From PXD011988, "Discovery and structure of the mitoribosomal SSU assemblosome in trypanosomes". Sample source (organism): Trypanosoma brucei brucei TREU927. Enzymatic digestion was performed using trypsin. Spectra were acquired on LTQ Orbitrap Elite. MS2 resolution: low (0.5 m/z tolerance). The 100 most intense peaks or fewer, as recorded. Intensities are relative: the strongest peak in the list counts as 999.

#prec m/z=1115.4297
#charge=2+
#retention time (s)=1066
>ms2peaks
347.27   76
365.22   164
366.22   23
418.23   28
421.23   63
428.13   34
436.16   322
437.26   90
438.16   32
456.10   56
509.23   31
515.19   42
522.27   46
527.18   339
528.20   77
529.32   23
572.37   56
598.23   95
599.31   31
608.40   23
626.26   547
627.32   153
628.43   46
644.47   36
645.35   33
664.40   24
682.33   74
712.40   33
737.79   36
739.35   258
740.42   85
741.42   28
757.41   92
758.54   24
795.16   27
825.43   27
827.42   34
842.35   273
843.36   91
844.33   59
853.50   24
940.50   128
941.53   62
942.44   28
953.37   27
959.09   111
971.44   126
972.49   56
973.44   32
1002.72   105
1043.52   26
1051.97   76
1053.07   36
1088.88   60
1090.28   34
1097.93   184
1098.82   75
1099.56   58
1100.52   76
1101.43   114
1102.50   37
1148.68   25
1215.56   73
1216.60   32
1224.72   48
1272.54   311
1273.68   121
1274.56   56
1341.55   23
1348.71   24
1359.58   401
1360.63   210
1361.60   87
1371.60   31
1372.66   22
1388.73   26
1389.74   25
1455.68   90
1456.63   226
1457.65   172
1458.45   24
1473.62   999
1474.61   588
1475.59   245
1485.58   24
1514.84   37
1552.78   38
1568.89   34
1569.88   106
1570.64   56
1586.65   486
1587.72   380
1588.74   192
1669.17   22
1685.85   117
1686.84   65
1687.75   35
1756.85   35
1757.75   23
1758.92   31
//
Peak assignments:
* 347.27 = y3-NH3+
* 421.23 = y4+
* 522.27 = y5+
* 527.18 = b5-H2O+
* 528.20 = b5-H2O+ isotope
* 608.40 = y10++
* 626.26 = b6-H2O+
* 627.32 = b6-H2O+ isotope
* 644.47 = b6+
* 664.40 = y6-H2O+
* 682.33 = y6+
* 739.35 = b7-H2O+
* 740.42 = b7-H2O+ isotope
* 757.41 = b7+
* 758.54 = b7+ isotope
* 825.43 = y7-NH3+
* 842.35 = y7+
* 843.36 = y7+ isotope
* 853.50 = b8-H2O+
* 940.50 = b9-H2O+
* 953.37 = y8-H2O+
* 959.09 = y17++
* 971.44 = y8+
* 972.49 = y8+ isotope
* 1002.72 = y18++
* 1100.52 = y9+
* 1215.56 = y10+
* 1216.60 = y10+ isotope
* 1272.54 = y11+
* 1273.68 = y11+ isotope
* 1341.55 = y12-H2O+
* 1359.58 = y12+
* 1360.63 = y12+ isotope
* 1371.60 = b13-NH3+
* 1372.66 = b13-NH3+ isotope
* 1388.73 = b13+
* 1389.74 = b13+ isotope
* 1455.68 = y13-H2O+
* 1456.63 = y13-NH3+
* 1457.65 = y13-NH3+ isotope
* 1473.62 = y13+
* 1474.61 = y13+ isotope
* 1586.65 = y14+
* 1587.72 = y14+ isotope
* 1685.85 = y15+
* 1686.84 = y15+ isotope
* 1756.85 = y16+
* 1757.75 = y16+ isotope
Best candidate: EPSC[+57.0215]AVINSGDEEC[+57.0215]C[+57.0215]TGC[+57.0215]GK
Confidence: 0.99
Modifications: carbamidomethylation on C4, carbamidomethylation on C14, carbamidomethylation on C15 and carbamidomethylation on C18
Precursor error: +0.3 ppm
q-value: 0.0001
Protein match: RanBP2-type domain-containing protein (Tb10.70.1110, Q38B21)
Protein's organism: Trypanosoma brucei
Neutral mass: 2228.845 Da
Residues the ladder does not order: E1-P2, G17-K20